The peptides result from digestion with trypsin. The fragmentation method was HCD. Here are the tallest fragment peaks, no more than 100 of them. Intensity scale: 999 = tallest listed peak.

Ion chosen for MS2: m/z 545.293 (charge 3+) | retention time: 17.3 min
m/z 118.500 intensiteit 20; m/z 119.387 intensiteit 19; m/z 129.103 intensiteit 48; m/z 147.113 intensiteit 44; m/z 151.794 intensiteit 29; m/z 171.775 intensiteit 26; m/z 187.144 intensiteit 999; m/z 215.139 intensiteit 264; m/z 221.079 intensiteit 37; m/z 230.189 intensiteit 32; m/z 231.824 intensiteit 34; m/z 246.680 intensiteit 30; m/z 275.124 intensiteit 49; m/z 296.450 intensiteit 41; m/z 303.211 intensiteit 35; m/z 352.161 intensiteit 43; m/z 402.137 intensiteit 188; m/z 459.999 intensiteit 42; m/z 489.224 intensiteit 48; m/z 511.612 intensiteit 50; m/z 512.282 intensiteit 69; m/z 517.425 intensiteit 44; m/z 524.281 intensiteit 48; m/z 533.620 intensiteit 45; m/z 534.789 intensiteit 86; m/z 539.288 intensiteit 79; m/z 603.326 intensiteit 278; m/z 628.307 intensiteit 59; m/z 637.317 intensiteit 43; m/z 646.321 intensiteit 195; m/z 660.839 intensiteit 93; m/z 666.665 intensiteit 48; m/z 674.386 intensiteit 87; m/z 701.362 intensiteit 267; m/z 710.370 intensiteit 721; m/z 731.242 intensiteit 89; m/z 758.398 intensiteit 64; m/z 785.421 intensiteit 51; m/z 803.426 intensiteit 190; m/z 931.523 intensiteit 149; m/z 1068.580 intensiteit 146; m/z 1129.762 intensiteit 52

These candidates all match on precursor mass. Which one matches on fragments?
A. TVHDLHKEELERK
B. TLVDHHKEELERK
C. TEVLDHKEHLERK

Candidate B, TLVDHHKEELERK. b and y ions matched in the spectrum: 7 for A, 11 for B and 2 for C.

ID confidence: almost certain
Interpreted peaks: y1 +K 147.113; y2 +R 303.211; y5 +ELE 674.386; y6 +E 803.426; y7 +K 931.523; y8 +H 1068.580; y8++ 534.789; y9++ +H 603.326; y10++ +D 660.839; y11++ +V 710.370; y12+++ +L 511.612; b2 +TL 215.139; y1-H2O 129.103; y6-H2O 785.421; y11-H2O++ 701.362; y12-NH3++ 758.398; a2 187.144; precursor-H2O+++ 539.288; HH internal 275.124; VDH internal 352.161; VDHH internal 489.224